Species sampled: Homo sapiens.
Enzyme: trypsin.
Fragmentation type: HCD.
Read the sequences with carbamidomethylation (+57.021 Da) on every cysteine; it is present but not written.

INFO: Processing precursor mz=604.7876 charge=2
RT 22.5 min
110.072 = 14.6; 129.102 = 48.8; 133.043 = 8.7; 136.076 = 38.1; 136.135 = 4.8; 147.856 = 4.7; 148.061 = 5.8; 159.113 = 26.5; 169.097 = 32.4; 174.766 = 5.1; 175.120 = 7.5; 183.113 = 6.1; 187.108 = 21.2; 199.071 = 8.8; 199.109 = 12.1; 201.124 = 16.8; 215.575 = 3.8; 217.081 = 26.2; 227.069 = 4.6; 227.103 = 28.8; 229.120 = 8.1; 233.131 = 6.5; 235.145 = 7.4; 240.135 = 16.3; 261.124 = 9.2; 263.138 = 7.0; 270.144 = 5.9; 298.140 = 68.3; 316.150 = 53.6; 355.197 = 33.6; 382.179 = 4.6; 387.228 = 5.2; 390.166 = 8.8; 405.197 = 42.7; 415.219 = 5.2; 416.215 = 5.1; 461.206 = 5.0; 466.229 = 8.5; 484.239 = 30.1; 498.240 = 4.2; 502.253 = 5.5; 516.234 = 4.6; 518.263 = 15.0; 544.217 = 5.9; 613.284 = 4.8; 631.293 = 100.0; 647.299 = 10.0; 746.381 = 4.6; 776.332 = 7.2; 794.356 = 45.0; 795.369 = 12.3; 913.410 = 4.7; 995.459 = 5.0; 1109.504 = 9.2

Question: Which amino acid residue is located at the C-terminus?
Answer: Glutamate, i.e. E.

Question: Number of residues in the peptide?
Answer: 10 residues in total.

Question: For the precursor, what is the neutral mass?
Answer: The m/z less the proton mass (1.00728), all multiplied by 2, is 1207.561 Da.

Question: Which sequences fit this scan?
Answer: VSEVYPEKEE (prob. 99%)

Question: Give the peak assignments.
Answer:
* 136.076 = imm. Y
* 148.061 = y1+
* 159.113 = a2+
* 169.097 = b2-H2O+
* 187.108 = b2+
* 199.071 = int(SE-H2O)
* 199.109 = int(PE-CO)
* 201.124 = int(EV-CO)
* 217.081 = int(SE)
* 227.103 = int(PE)
* 229.120 = int(EV)
* 233.131 = int(YP-CO)
* 235.145 = int(VY-CO)
* 261.124 = int(YP)
* 263.138 = int(VY)
* 298.140 = b3-H2O+
* 316.150 = b3+
* 355.197 = int(PEK)
* 390.166 = int(YPE)
* 405.197 = y3+
* 415.219 = b4+
* 484.239 = int(PEKE)
* 516.234 = y4-H2O+
* 518.263 = int(YPEK)
* 613.284 = y5-H2O+
* 631.293 = y5+
* 794.356 = y6+
* 1109.504 = y9+

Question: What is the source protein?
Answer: Solute carrier family 2, facilitated glucose transporter member 5 (SLC2A5, P22732), residues 481 to 490.